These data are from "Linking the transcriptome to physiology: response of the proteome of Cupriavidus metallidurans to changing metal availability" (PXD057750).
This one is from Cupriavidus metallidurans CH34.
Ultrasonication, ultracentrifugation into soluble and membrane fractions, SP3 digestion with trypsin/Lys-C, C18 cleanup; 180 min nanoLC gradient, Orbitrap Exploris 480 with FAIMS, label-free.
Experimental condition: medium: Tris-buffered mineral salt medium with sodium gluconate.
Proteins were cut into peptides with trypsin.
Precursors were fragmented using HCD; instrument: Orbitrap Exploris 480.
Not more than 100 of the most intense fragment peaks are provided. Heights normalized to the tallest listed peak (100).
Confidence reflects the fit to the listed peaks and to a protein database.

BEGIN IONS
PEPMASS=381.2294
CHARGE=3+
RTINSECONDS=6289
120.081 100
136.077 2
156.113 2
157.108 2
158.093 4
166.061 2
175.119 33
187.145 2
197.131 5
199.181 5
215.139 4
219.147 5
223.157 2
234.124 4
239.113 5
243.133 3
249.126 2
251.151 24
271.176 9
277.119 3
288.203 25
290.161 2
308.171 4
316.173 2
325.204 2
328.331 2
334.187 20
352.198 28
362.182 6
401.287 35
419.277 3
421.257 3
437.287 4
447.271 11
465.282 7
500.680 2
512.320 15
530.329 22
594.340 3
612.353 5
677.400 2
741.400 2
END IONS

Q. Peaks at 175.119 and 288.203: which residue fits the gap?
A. Observed difference: 113.084. Matching residue: leucine or isoleucine (L/I). Residue mass: 113.084.

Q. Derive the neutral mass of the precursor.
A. 1140.666 Da [(m/z − 1.00728) × 3].

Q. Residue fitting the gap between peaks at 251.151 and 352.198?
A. The difference is 101.047, which corresponds to threonine (T), residue mass 101.048.

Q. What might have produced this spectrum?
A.
1. LHTIFELIR (very high, 99%)

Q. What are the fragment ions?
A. 175.119: y(1), 288.203: y(2), 401.287: y(3), 530.329: y(4), 677.400: y(5), 251.151: b(2), 352.198: b(3), 465.282: b(4), 612.353: b(5), 157.108: y(1)-H2O, 158.093: y(1)-NH3, 271.176: y(2)-NH3, 512.320: y(4)-H2O, 334.187: b(3)-H2O, 447.271: b(4)-H2O, 594.340: b(5)-H2O, 223.157: a(2), 437.287: a(4), 187.145: int. TI-CO, 215.139: int. TI, 239.113: int. HT, 243.133: int. EL, 277.119: int. FE, 120.081: immonium F